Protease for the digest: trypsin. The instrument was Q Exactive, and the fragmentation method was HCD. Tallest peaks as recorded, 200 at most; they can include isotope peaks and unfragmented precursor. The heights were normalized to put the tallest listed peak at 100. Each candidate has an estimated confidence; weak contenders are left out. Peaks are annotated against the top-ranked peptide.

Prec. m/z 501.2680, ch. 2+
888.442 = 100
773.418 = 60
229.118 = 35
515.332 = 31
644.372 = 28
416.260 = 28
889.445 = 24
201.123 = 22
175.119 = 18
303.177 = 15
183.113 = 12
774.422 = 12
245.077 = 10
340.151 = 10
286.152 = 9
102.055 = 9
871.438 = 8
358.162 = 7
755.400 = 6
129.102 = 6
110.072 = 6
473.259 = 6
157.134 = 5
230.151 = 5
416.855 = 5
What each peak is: 175.119 y(1), 303.177 y(2), 416.260 y(3), 515.332 y(4), 644.372 y(5), 773.418 y(6), 888.442 y(7), 229.118 b(2), 358.162 b(3), 286.152 y(2)-NH3, 755.400 y(6)-H2O, 340.151 b(3)-H2O, 201.123 a(2), 245.077 int(DE), 102.055 Imm-E, 774.422 y(6) M+1, 889.445 y(7) M+1
Top candidate: IDEEVIQR
Probability correct: 99%
Mods: none | Intensity explained: 89% | Cleavages seen: 7 of 7